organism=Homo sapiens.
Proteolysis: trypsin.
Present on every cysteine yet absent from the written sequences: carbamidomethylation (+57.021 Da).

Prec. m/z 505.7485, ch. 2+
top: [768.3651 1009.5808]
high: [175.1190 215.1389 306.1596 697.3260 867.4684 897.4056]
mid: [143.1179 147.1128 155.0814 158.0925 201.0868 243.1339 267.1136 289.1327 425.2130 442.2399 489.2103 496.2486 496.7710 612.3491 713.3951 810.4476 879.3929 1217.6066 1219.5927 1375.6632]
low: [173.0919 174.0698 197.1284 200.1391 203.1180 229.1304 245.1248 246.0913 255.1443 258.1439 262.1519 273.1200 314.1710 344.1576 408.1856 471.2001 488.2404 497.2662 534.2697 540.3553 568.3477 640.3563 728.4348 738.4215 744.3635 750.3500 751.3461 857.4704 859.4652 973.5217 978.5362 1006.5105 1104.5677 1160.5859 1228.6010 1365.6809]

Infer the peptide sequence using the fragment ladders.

With m/z 505.7485 and charge 2+, the precursor has a neutral mass of 1009.482 Da.

Here is the y series, read from the C-terminus and starting from water plus a proton (19.018):
y1 175.1190: +156.1012 = R
y2 262.1519: +87.0329 = S
y3 425.2130: +163.0611 = Y
y4 496.2486: +71.0356 = A
y6 697.3260: +201.0774 = a gap that may be N + S (this step gives no order)
y7 768.3651: +71.0391 = A
y8 897.4056: +129.0405 = E
Gap between the last y ion and the whole peptide (MH+): 113.08 = L/I

b series, N-terminal end first, starting from the mass of a proton (1.007):
b2 243.1339: +242.1266 = a gap that may be E + L/I, or K + N (this step gives no order)
b3 314.1710: +71.0371 = A

So far the sequence reads LEA<201.0774>AYSR, with masses in place of the unread parts. Leu and Ile weigh the same, so both are written L.

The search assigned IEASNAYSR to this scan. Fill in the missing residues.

The gap of 201.0774 is SN, calculated 201.075.
Peptide mass: 1009.483 Da (calculated).

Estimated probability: 99%
Fragment annotation:
175.1190	y1
262.1519	y2
425.2130	y3
496.2486	y4
697.3260	y6
768.3651	y7
897.4056	y8
243.1339	b2
314.1710	b3
158.0925	y1-NH3
245.1248	y2-NH3
408.1856	y3-NH3
750.3500	y7-H2O
879.3929	y8-H2O
215.1389	a2
273.1200	int(ASN)
344.1576	int(ASNA)